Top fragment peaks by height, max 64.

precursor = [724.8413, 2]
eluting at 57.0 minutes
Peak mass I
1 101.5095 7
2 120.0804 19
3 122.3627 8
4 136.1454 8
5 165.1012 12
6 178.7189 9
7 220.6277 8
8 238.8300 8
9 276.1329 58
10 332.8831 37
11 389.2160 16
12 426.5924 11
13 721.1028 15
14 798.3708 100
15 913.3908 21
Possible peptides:
#1 FQIFDPNGEEPR, 90%
Modified residues: none
Molecular formula: C65H93N17O21
Calculated monoisotopic mass: 1447.6732 Da
Intensity explained: 63%
Backbone bonds with an ion: 4 of 11
Source protein: E1 ubiquitin-activating enzyme (GSPATT00021971001, A0E0I6)
Protein's organism: Paramecium tetraurelia
Precursor neutral mass: 1447.668 Da
Labelled peaks: y7 (798.37) | b2 (276.13) | y8 (913.39) | immonium F (120.08) | b3 (389.22)

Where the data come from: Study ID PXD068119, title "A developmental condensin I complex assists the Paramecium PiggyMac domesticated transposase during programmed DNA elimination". The sample material stems from Paramecium tetraurelia. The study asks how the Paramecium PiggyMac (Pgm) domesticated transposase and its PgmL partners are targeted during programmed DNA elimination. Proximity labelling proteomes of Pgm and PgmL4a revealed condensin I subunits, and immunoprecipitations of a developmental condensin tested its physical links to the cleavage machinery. Protease used: trypsin. Instrument | timsTOF Pro 2.